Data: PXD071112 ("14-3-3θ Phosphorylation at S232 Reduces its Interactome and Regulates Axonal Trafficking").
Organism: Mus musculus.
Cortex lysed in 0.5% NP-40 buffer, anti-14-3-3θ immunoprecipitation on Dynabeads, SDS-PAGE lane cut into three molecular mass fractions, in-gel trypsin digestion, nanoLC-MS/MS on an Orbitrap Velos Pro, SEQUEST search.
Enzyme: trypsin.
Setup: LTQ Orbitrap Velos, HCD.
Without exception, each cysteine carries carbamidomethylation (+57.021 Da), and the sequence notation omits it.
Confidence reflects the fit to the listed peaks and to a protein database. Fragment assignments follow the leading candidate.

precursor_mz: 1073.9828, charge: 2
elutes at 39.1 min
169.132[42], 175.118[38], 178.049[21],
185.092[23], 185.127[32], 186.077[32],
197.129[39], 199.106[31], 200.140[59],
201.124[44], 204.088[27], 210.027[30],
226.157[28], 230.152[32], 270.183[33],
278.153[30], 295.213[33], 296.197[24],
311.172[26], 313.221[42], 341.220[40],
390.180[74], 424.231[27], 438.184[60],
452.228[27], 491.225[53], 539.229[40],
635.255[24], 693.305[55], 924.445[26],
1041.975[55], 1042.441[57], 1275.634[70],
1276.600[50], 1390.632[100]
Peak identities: b11 at 1275.63, y3 at 438.18, b2 at 200.14, y6-CH4SO at 693.31, precursor-CH4SO++ at 1041.98, b3 at 313.22, y4 at 539.23, b3-H2O at 295.21, y2 at 278.15, b3-NH3 at 296.20
Top candidate: AKLAEQAERYDDM(+15.99)ATCMK (prob. 90%)
Modified residues: oxidation on M13
Error: +0.8 ppm
Cleavages seen: 6 of 17
Protein match: 14-3-3 protein theta (Ywhaq, P68254)
Taxon: Mus musculus
Precursor neutral mass: 2145.951 Da